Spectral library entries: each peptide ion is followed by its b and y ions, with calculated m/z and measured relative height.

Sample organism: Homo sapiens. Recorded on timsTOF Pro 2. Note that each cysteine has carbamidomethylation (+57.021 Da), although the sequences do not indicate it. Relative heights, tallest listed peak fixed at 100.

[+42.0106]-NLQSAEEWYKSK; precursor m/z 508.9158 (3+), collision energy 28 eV
234.1448/59 (y2), 362.2398/14 (y3), 485.2354/54 (b4), 485.2375/100 (y7(2+)), 520.7560/65 (y8(2+)), 525.3031/14 (y4)
711.3824/16 (y5), 840.4250/14 (y6), 969.4677/13 (y7), 1040.5048/33 (y8)

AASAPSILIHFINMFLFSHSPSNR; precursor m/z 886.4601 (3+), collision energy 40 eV
230.1135/62 (b3), 349.1725/68 (y6(2+)), 466.2227/65 (y8(2+)), 473.2467/14 (y4), 522.7647/75 (y9(2+)), 560.2787/71 (y5)
596.2989/30 (y10(2+)), 598.3195/30 (b7), 697.3376/59 (y6), 775.3826/39 (y13(2+)), 784.3696/96 (y7), 824.4876/20 (b9)
848.9169/35 (y14(2+)), 863.9711/100 (b16(2+)), 917.4463/61 (y15(2+)), 931.4380/16 (y8), 973.9883/35 (y16(2+)), 1030.5304/32 (y17(2+))
1044.5221/75 (y9), 1087.0724/33 (y18(2+)), 1093.0668/36 (b20(2+)), 1108.6150/36 (b11), 1130.5884/33 (y19(2+)), 1179.1147/81 (y20(2+))
1258.1494/16 (y22(2+)), 1436.6740/33 (y12), 1466.7825/14 (b14), 1549.7581/74 (y13), 1696.8264/16 (y14)

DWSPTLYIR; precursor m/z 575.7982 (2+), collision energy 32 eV
302.1135/52 (b2), 564.3504/100 (y4), 665.3981/17 (y5), 762.4509/43 (y6), 849.4829/34 (y7)

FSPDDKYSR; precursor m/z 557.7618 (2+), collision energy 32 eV
425.2143/75 (y3), 553.3093/100 (y4), 668.3362/46 (y5), 783.3632/69 (y6), 880.4159/45 (y7), 967.4479/8 (y8)

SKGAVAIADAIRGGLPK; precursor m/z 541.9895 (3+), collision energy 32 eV
244.1656/77 (y2), 273.1557/16 (b3), 344.1928/80 (b4), 357.2496/21 (y3), 443.2613/71 (b5), 471.2926/21 (y5)
499.2875/100 (b11(2+)), 499.2931/52 (y10(2+)), 591.3537/38 (y12(2+)), 627.3824/66 (b7), 627.3937/38 (y6), 640.8879/74 (y13(2+))
690.9016/89 (b15(2+)), 740.4777/79 (y7), 811.5148/43 (y8), 813.4465/16 (b9), 926.5418/38 (y9), 997.5677/85 (b11)
997.5789/100 (y10), 1110.6630/43 (y11), 1280.7686/16 (y13)

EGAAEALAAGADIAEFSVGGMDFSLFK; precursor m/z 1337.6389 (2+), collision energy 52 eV
294.1812/67 (y2), 458.1881/65 (b5), 494.2973/74 (y4), 529.2253/46 (b6), 641.3657/16 (y5), 642.3093/33 (b7)
713.3464/52 (b8), 784.3835/77 (b9), 841.4050/67 (b10), 944.4546/45 (y8), 1001.4761/100 (y9), 1027.4691/33 (b12)
1100.5444/14 (y10), 1140.5531/14 (b13), 1187.5765/30 (y11), 1211.5902/14 (b14), 1463.6875/42 (y13)

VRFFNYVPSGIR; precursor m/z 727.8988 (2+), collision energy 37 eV
345.2245/81 (y3), 403.2452/100 (b3), 529.3093/93 (y5), 628.3777/64 (y6), 791.4410/36 (y7), 827.4199/40 (b6)
905.4839/64 (y8), 926.4883/74 (b7), 1280.6786/17 (b11)